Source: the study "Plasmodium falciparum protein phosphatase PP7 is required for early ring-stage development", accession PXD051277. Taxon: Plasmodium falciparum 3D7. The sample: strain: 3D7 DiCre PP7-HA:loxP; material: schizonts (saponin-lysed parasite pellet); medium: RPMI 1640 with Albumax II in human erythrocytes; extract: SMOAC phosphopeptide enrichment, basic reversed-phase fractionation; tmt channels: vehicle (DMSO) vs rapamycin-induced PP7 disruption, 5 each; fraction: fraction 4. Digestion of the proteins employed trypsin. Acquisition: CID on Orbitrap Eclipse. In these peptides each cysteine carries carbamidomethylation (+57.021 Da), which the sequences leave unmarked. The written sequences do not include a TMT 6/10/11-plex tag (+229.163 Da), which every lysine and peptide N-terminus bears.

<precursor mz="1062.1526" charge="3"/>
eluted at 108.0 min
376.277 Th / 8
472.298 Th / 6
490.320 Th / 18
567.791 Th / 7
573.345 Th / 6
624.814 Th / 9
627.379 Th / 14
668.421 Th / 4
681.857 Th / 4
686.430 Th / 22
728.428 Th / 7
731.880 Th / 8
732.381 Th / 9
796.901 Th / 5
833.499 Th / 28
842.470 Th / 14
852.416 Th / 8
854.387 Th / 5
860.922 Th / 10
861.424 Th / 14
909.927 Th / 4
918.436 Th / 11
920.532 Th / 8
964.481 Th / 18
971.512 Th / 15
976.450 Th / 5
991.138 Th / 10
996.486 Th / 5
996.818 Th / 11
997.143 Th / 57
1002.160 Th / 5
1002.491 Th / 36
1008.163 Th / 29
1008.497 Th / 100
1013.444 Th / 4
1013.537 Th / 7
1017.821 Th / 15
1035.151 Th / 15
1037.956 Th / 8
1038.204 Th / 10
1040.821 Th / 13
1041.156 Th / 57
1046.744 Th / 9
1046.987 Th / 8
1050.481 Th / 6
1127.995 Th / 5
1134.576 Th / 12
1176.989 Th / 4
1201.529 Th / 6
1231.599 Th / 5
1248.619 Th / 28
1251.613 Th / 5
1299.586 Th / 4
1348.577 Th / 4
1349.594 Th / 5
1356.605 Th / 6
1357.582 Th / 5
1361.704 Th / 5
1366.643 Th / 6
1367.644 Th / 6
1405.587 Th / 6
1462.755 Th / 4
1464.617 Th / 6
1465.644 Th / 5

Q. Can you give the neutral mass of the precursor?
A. 3183.436 Da, where the mass equals 3 times (m/z − 1.00728).

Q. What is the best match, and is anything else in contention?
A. IETIFSM[+15.9949]S[+79.9663]DDEETINYENTHNK (0.90) or IETIFS[+79.9663]M[+15.9949]SDDEETINYENTHNK (0.10)

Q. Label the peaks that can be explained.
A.
376.28 → y1
472.30 → b2
490.32 → y2
567.79 → y7^2+
573.35 → b3
624.81 → y8^2+
627.38 → y3
668.42 → b4-H2O
686.43 → b4
728.43 → y4
731.88 → y10^2+
732.38 → y10^2+ M+1
833.50 → b5
842.47 → y5
852.42 → y12-NH3^2+
860.92 → y12^2+
861.42 → y12^2+ M+1
909.93 → y13-NH3^2+
918.44 → y13^2+
920.53 → b6
971.51 → y6
1040.82 → p-CH4SO^3+
1134.58 → y7
1231.60 → y8-NH3
1248.62 → y8
1251.61 → b9-H3PO4
1348.58 → y20-NH3^2+
1349.59 → b9
1361.70 → y9
1366.64 → b10-H3PO4
1367.64 → b10-H3PO4 M+1
1462.76 → y10
1464.62 → b10

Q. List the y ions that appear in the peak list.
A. y1, y2, y3, y4, y5, y6, y7, y8, y9, y10, y12 and y13.

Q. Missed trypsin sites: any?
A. No, none.

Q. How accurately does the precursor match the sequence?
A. We calculate m/z 1062.1526, so the error is 0.0 ppm.

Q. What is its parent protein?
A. Nuclear speckle splicing regulatory protein 1 N-terminal domain-containing protein (PF3D7_1365000, A0A5K1K8X0), residues 45 to 66.